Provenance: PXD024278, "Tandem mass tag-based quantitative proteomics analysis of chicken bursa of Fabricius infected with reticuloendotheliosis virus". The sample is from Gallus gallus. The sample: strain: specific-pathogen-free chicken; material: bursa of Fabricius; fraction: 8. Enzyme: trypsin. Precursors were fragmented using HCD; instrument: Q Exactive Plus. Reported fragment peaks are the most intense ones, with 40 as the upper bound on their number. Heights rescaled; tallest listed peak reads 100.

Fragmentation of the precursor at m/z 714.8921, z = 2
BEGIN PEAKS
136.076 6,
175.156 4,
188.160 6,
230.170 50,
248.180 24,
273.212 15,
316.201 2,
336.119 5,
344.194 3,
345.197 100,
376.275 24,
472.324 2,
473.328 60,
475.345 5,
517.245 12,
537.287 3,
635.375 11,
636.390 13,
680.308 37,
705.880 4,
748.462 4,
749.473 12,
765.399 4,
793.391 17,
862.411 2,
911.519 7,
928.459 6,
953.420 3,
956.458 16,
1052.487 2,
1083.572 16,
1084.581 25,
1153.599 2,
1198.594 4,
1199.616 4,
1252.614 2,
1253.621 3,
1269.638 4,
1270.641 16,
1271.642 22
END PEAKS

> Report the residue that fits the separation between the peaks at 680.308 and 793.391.
The two peaks differ by 113.083; this matches leucine or isoleucine (L/I), residue mass 113.084.

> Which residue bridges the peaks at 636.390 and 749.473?
The peaks are 113.083 apart, matching leucine or isoleucine (L/I) with residue mass 113.084.

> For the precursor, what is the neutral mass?
First m/z − 1.00728, then × 2: 1427.770 Da.

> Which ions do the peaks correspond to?
345.197 -> b1, 473.328 -> y2, 230.170 -> tag ion, 680.308 -> b4, 1084.581 -> y7, 376.275 -> y1, 793.391 -> b5, 956.458 -> b6, 636.390 -> y3, 749.473 -> y4, 928.459 -> a6, 136.076 -> immonium Y, 336.119 -> int. GYD, 765.399 -> a5, 705.880 -> p-H2O++, 537.287 -> a3

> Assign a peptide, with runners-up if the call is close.
(+229.16)-N(+0.98)GYDIYPK(+229.16)
Confidence: 98%
Alternative assignments: nothing close

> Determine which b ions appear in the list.
b1, b4, b5 and b6.

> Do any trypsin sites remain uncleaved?
Zero.

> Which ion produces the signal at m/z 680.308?
m/z 680.308, ion b4, the first 4 residues (NGYD), charge 1+.